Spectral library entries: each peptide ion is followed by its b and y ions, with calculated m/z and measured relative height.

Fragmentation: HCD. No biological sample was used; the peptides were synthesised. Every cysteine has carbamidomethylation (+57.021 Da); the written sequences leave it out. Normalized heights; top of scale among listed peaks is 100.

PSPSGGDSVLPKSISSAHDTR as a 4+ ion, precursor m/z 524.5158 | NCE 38
175.119 : 7 y1+,
185.092 : 44 b2+,
264.630 : 15 y4++,
276.167 : 100 y2+,
300.148 : 4 y5++,
343.664 : 1 y6++,
369.177 : 1 b4+,
387.180 : 7 y7++,
391.194 : 15 y3+,
400.211 : 12 y11+++,
437.905 : 1 y12+++,
443.723 : 1 y8++,
487.239 : 10 y9++,
528.253 : 15 y4+,
551.286 : 16 y10++,
557.288 : 3 y16+++,
576.295 : 4 y17+++,
598.247 : 6 b7+,
599.290 : 12 y5+,
599.812 : 46 y11++,
605.306 : 1 y18+++,
605.309 : 1 b13++,
637.657 : 1 y19+++,
656.354 : 14 y12++,
685.279 : 4 b8+,
686.322 : 18 y6+,
705.889 : 1 y13++,
749.405 : 5 y14++,
773.354 : 50 y7+,
784.347 : 1 b9+,
806.918 : 1 y15++,
835.429 : 4 y16++,
863.940 : 5 y17++,
886.438 : 19 y8+,
907.456 : 9 y18++,
973.470 : 56 y9+,
1101.565 : 11 y10+,
1198.617 : 42 y11+,
1311.702 : 4 y12+

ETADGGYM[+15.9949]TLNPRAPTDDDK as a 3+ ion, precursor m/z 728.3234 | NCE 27
147.113 : 14 y1+,
231.098 : 24 b2+,
262.140 : 32 y2+,
377.167 : 10 y3+,
417.162 : 6 b4+,
492.194 : 4 y4+,
507.746 : 41 y9++,
564.768 : 42 y10++,
621.310 : 23 y11++,
671.833 : 51 y12++,
690.294 : 6 y6+,
745.351 : 83 y13++,
761.331 : 6 y7+,
826.883 : 42 y14++,
855.394 : 47 y15++,
883.904 : 100 y16++,
941.418 : 57 y17++,
976.936 : 55 y18++,
1014.485 : 16 y9+,
1027.460 : 5 y19++,
1128.528 : 6 y10+

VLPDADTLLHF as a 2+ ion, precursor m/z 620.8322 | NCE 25
166.086 : 2 y1+,
213.160 : 8 b2+,
303.145 : 3 y2+,
416.229 : 1 y3+,
514.756 : 100 y9++,
529.313 : 1 y4+,
538.293 : 1 b10++,
571.298 : 3 y10++,
630.361 : 2 y5+,
745.388 : 2 y6+,
816.425 : 5 y7+,
931.452 : 4 y8+,
1028.505 : 27 y9+,
1075.578 : 1 b10+,
1141.589 : 1 y10+

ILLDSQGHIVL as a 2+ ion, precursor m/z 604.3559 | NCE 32
132.102 : 6 y1+,
227.175 : 100 b2+,
231.170 : 7 y2+,
340.259 : 4 b3+,
432.732 : 9 b8++,
455.286 : 3 b4+,
481.313 : 7 y4+,
489.274 : 4 b9++,
538.335 : 8 y5+,
666.393 : 3 y6+,
753.425 : 23 y7+,
864.457 : 24 b8+,
868.452 : 42 y8+,
977.541 : 8 b9+,
981.536 : 82 y9+,
1076.610 : 5 b10+,
1094.620 : 20 y10+

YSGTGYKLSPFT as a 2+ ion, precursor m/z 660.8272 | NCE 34
120.066 : 63 y1+,
251.103 : 100 b2+,
267.134 : 39 y2+,
308.124 : 11 b3+,
364.187 : 75 y3+,
409.172 : 9 b4+,
451.219 : 23 y4+,
466.193 : 23 b5+,
479.237 : 2 b9++,
527.764 : 7 b10++,
564.303 : 3 y5+,
629.257 : 8 b6+,
692.398 : 23 y6+,
757.352 : 6 b7+,
855.461 : 8 y7+,
870.436 : 12 b8+,
912.483 : 25 y8+,
957.468 : 42 b9+,
1013.530 : 7 y9+,
1070.552 : 29 y10+,
1157.584 : 22 y11+,
1201.589 : 4 b11+

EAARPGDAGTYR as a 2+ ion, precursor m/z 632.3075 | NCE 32
175.119 : 27 y1+,
418.698 : 13 y8++,
428.225 : 27 b4+,
567.289 : 100 y5+,
567.786 : 36 y11++,
697.326 : 82 b7+,
739.337 : 6 y7+,
825.385 : 8 b9+,
836.390 : 78 y8+,
926.433 : 17 b10+,
1089.496 : 13 b11+

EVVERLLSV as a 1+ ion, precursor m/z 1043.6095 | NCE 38
205.118 : 5 y2+,
229.118 : 100 b2+,
328.187 : 27 b3+,
457.229 : 10 b4+,
587.388 : 28 y5+,
613.330 : 49 b5+,
716.430 : 5 y6+,
726.414 : 11 b6+,
815.499 : 9 y7+,
839.499 : 11 b7+,
914.567 : 17 y8+,
926.531 : 24 b8+

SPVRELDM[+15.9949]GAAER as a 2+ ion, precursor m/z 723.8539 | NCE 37
175.119 : 64 y1+,
185.092 : 19 b2+,
284.160 : 8 b3+,
304.162 : 4 y2+,
375.199 : 4 y3+,
440.262 : 10 b4+,
446.236 : 7 y4+,
501.240 : 5 b9++,
503.257 : 23 y5+,
569.304 : 7 b5+,
650.293 : 16 y6+,
682.388 : 9 b6+,
797.415 : 100 b7+,
878.404 : 2 y8+,
944.451 : 11 b8+,
1007.446 : 3 y9+,
1272.589 : 3 b12+